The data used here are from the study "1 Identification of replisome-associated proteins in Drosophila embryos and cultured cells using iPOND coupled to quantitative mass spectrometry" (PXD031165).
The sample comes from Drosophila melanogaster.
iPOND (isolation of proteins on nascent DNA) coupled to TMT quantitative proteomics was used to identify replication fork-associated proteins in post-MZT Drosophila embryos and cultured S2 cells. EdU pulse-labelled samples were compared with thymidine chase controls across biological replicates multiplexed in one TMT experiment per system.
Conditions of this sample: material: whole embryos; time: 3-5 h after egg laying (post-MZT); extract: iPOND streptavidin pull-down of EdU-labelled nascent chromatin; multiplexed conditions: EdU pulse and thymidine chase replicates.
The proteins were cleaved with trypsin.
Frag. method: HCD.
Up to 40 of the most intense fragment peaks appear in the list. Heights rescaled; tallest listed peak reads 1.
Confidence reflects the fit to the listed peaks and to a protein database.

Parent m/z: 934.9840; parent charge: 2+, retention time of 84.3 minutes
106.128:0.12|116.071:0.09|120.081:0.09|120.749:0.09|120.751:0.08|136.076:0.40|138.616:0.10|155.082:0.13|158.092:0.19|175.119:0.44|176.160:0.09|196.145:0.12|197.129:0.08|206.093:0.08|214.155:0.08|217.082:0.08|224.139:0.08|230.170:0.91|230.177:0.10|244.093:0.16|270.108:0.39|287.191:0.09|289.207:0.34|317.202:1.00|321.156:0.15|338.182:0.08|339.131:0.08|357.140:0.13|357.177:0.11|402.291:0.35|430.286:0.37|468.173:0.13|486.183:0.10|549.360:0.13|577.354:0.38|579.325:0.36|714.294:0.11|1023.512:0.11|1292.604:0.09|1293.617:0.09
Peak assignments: 317.202 b1; 230.170 intact tag; 175.119 y1; 136.076 Y immonium; 270.108 int. PGD; 577.354 b3; 430.286 b2; 579.325 y4; 402.291 a2; 289.207 a1; 158.092 y1-17; 244.093 int. DQ; 321.156 y2-17; 357.140 int. PGDS; 155.082 int. PG; 549.360 a3; 357.177 int. IDQ; 1023.512 y8; 486.183 int. PGDSE; 120.081 F immonium; 1293.617 y11 13C; 1292.604 y11; 338.182 y2; 217.082 int. SE
Candidate: (+229.16)-SLFPGDSEIDQLYR, confident, 99%
Mods: a TMT 6/10/11-plex tag on the N-terminus
Molecular formula: C81[13C]4H130N19[15N]O27
Monoisotopic mass: 1867.9519 Da
Error: +0.8 ppm
Intensity explained: 81%
Cleavages seen: 7 of 13
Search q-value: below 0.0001
Measured neutral mass: 1867.953 Da